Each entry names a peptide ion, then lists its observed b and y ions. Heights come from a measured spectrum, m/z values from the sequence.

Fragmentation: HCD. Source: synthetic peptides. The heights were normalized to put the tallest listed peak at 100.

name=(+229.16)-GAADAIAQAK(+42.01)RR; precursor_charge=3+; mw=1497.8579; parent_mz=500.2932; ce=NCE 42
# ProductMz	Relative intensity [%]	annotation
175.119	34	y1
286.685	5	y4++
287.192	5	b1
350.714	3	y5++
358.229	8	b2
386.233	6	y6++
429.266	11	b3
442.775	3	y7++
478.293	54	y8++
501.326	1	y3
535.807	3	y9++
544.293	100	b4
571.325	4	y10++
572.363	3	y4
606.844	3	y11++
615.330	83	b5
662.880	8	b11++
700.421	6	y5
728.414	14	b6
771.458	4	y6
799.451	8	b7
927.510	1	b8
$$$$

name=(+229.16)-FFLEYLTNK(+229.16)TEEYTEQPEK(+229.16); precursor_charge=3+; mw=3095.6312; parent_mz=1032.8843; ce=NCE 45
# ProductMz	Relative intensity [%]	annotation
376.276	74	y1
377.239	100	b1
505.318	13	y2
524.307	84	b2
602.371	86	y3
637.391	48	b3
730.430	6	y4
766.434	87	b4
807.968	3	b9++
858.492	2	b10++
859.472	5	y5
923.014	2	b11++
929.497	35	b5
960.520	5	y6
987.535	2	b12++
1042.581	14	b6
1069.067	2	b13++
1123.583	3	y7
1143.629	5	b7
1252.626	2	y8
1257.672	4	b8
$$$$

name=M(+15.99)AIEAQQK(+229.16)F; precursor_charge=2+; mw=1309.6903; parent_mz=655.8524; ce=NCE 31
# ProductMz	Relative intensity [%]	annotation
219.080	34	b2
332.164	50	b3
461.206	9	b4
523.344	27	y2
582.335	4	y8++
651.403	36	y3
779.461	40	y4
850.498	63	y5
979.541	100	y6
1092.625	29	y7
$$$$

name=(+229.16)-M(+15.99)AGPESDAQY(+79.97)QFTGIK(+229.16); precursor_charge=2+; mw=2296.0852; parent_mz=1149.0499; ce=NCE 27
# ProductMz	Relative intensity [%]	annotation
376.276	100	y1
377.206	40	b1
448.243	29	b2
489.360	13	y2
505.264	27	b3
546.381	41	y3
647.429	25	y4
731.360	24	b5
794.497	17	y5
818.392	7	b6
896.921	3	y13++
922.556	12	y6
933.419	58	b7
960.951	5	y15++
1004.456	7	b8
1132.514	11	b9
1165.586	13	y7
1293.644	3	y8
1364.681	47	y9
1375.544	5	b10
1479.708	6	y10
1503.602	3	b11
1566.740	9	y11
1650.671	6	b12
1751.719	4	b13
1792.836	6	y13
1849.857	7	y14
1920.894	7	y15
$$$$

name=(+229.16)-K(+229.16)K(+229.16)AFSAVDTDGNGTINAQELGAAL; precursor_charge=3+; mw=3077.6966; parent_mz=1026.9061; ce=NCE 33
# ProductMz	Relative intensity [%]	annotation
132.102	9	y1
203.139	22	y2
274.176	3	y3
294.218	1	b1++
331.198	4	y4
444.282	8	y5
472.847	4	b2++
508.365	6	b3++
573.324	2	y6
581.899	9	b4++
587.428	9	b1
625.415	13	b5++
660.934	20	b6++
701.383	2	y7
710.468	30	b7++
767.982	100	b8++
818.505	13	b9++
876.019	95	b10++
904.530	17	b11++
944.686	3	b2
961.551	47	b12++
990.062	35	b13++
1015.723	3	b3
1040.586	80	b14++
1097.128	41	b15++
1154.149	45	b16++
1162.792	2	b4
1189.668	27	b17++
1253.697	10	b18++
1318.218	8	b19++
1419.929	2	b7
1534.956	3	b8
1751.031	2	b10
$$$$

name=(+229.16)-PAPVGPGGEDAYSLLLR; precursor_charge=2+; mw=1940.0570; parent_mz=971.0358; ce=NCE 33
# ProductMz	Relative intensity [%]	annotation
175.119	20	y1
288.203	3	y2
327.223	2	b1
398.260	100	b2
401.287	3	y3
495.313	4	b3
514.371	2	y4
594.381	28	b4
601.403	3	y5
651.403	17	b5
674.349	2	y13++
764.466	2	y6
772.409	5	y15++
805.477	2	b7
835.504	30	y7
862.498	2	b8
950.531	7	y8
991.541	3	b9
1106.568	12	b10
1136.595	1	y10
1177.605	2	b11
1193.616	2	y11
1290.669	8	y12
1340.668	1	b12
1347.690	11	y13
1427.700	2	b13
1446.759	2	y14
1540.785	2	b14
1543.812	22	y15
1614.849	2	y16
1766.953	2	b16
$$$$

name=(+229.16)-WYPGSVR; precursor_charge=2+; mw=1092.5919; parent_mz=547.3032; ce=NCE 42
# ProductMz	Relative intensity [%]	annotation
175.119	100	y1
258.150	1	y5++
274.187	11	y2
361.219	5	y3
416.250	79	b1
418.241	6	y4
515.294	51	y5
579.313	71	b2
676.366	2	b3
678.357	26	y6
733.387	24	b4
820.419	17	b5
$$$$

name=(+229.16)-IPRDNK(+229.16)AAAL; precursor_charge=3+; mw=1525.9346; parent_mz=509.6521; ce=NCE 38
# ProductMz	Relative intensity [%]	annotation
132.102	47	y1
203.139	39	y2
298.708	15	b3++
343.254	100	b1
356.221	41	b4++
592.851	94	y9++
627.390	8	b7++
698.427	8	b9++
702.471	6	y5
711.435	6	b4
816.514	13	y6
825.478	7	b5
931.541	9	y7
$$$$

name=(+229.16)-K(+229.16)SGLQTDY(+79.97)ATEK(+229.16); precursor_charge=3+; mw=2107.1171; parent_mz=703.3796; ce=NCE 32
# ProductMz	Relative intensity [%]	annotation
294.218	6	b1++
337.734	7	b2++
366.244	6	b3++
376.276	41	y1
422.786	19	b4++
486.816	42	b5++
505.318	11	y2
537.340	19	b6++
594.853	67	b7++
606.366	16	y3
677.403	100	y4
716.368	31	b8++
751.886	25	b9++
802.410	7	b10++
844.566	7	b4
866.932	6	b11++
920.433	22	y5
1136.507	9	y7
$$$$

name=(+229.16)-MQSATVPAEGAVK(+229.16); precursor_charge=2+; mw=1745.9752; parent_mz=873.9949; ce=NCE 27
# ProductMz	Relative intensity [%]	annotation
361.211	22	b1
376.276	37	y1
450.771	2	y7++
475.344	12	y2
489.269	19	b2
546.381	4	y3
576.301	11	b3
603.403	22	y4
647.338	17	b4
732.445	5	y5
748.386	29	b5
847.455	76	b6
900.535	100	y7
944.507	1	b7
999.604	8	y8
1015.544	2	b8
1100.651	8	y9
1144.587	7	b9
1171.688	3	y10
1258.720	5	y11
1272.646	3	b11
1371.714	4	b12
1386.779	3	y12
$$$$

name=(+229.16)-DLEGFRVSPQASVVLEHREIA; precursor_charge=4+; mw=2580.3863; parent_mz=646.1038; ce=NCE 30
# ProductMz	Relative intensity [%]	annotation
313.174	15	y5++
434.238	23	y7++
483.772	31	y8++
488.283	8	y4
567.311	31	b8++
625.342	54	y5
665.697	8	y18+++
679.867	46	b10++
715.385	46	b11++
750.745	8	b18+++
754.384	46	y6
758.901	100	b12++
793.759	15	b19+++
808.436	100	b13++
857.970	69	b14++
867.468	62	y7
914.512	15	b15++
966.537	38	y8
979.033	8	b16++
1065.605	8	y9
$$$$

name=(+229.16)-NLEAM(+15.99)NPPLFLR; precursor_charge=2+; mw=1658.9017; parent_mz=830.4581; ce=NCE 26
# ProductMz	Relative intensity [%]	annotation
175.119	51	y1
288.203	12	y2
344.213	45	b1
435.271	12	y3
457.297	40	b2
586.340	77	b3
645.408	8	y5
657.377	31	b4
742.461	91	y6
856.504	100	y7
918.455	94	b6
1074.576	37	y9
1203.619	20	y10
1225.645	14	b9
1372.713	9	b10
1485.797	16	b11
$$$$